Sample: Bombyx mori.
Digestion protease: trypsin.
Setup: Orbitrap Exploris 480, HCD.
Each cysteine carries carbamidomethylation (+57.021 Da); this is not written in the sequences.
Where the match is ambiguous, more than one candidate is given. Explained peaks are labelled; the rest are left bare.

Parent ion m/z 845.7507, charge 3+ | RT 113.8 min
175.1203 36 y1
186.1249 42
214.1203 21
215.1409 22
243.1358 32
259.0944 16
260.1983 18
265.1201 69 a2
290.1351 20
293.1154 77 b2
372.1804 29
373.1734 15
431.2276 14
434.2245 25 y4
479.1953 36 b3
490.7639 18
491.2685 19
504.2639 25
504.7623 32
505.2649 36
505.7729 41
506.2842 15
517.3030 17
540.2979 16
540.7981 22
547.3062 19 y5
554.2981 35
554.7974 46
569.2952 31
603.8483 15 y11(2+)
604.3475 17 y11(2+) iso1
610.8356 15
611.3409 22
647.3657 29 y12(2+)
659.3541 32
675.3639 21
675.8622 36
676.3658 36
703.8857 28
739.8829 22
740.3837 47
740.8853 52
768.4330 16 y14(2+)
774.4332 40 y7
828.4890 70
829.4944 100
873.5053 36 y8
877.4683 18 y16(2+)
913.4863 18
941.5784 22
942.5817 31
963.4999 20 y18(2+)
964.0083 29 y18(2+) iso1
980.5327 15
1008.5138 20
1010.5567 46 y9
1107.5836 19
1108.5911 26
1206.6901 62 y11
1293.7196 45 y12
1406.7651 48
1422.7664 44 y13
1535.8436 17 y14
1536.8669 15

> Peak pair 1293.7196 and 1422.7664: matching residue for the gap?
The distance between the peaks is 129.0468, which fits the residue mass of glutamate (E), 129.0426.

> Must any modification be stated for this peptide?
None.

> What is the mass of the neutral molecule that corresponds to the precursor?
With 1.00728 as the proton mass, (m/z − 1.00728) × 3 = 2534.230 Da.

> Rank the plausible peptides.
YEWMTASMIESPVHVNLLGAMR (0.99)

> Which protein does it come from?
Short-chain dehydrogenase/reductase (BmSDR1, D4Q9I1), residues 99 to 120.

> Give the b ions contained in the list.
b2 and b3.

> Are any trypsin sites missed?
None present.